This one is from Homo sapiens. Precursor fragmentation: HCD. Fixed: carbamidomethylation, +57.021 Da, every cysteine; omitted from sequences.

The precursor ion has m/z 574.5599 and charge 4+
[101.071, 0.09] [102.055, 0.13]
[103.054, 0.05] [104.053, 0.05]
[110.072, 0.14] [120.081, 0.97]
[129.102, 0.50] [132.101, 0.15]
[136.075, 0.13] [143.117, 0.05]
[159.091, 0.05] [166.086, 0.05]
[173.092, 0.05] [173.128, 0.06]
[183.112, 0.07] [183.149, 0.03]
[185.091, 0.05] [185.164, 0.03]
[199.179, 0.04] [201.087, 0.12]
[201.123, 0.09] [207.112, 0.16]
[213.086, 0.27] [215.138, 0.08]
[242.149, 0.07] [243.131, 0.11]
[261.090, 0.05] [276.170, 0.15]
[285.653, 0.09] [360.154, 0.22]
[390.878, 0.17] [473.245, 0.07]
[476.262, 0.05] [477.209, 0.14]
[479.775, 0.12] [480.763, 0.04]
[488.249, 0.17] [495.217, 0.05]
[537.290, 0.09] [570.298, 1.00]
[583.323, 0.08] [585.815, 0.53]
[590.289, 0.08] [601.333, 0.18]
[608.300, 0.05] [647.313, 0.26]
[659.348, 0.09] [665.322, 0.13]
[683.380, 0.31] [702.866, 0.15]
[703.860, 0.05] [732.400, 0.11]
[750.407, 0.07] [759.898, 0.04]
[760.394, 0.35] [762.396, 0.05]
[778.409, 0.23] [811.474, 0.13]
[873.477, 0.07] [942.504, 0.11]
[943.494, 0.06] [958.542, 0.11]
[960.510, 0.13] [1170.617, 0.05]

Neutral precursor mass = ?
2294.210 Da [(m/z − 1.00728) × 4].

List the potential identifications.
EIDHIGIISFPDFKIPSNPR
ID confidence: firm, 99%

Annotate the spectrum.
473.245 y4, 570.298 y5, 285.653 y5²⁺, 683.380 y6, 811.474 y7, 958.542 y8, 479.775 y8²⁺, 537.290 y9²⁺, 1170.617 y10, 585.815 y10²⁺, 390.878 y10³⁺, 659.348 y11²⁺, 702.866 y12²⁺, 243.131 b2, 495.217 b4, 608.300 b5, 665.322 b6, 778.409 b7, 750.407 y13-H2O²⁺, 477.209 b4-H2O, 590.289 b5-H2O, 647.313 b6-H2O, 760.394 b7-H2O, 873.477 b8-H2O, 960.510 b9-H2O, 480.763 b9-H2O²⁺, 102.055 a1, 215.138 a2, 173.128 int. IS-CO, 183.112 int. IS-H2O, 185.091 int. PS, 201.123 int. IS, 213.086 int. PD, 276.170 int. FK, 360.154 int. FPD, 488.249 int. PDFK, 601.333 int. PDFKI, 110.072 immonium H, 120.081 immonium F

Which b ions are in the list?
b2, b4, b5, b6 and b7.

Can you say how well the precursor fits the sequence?
The mass error is +2.0 ppm, as the calculated m/z is 574.5588.

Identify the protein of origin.
Complement C5 (C5, P01031), residues 176 to 195.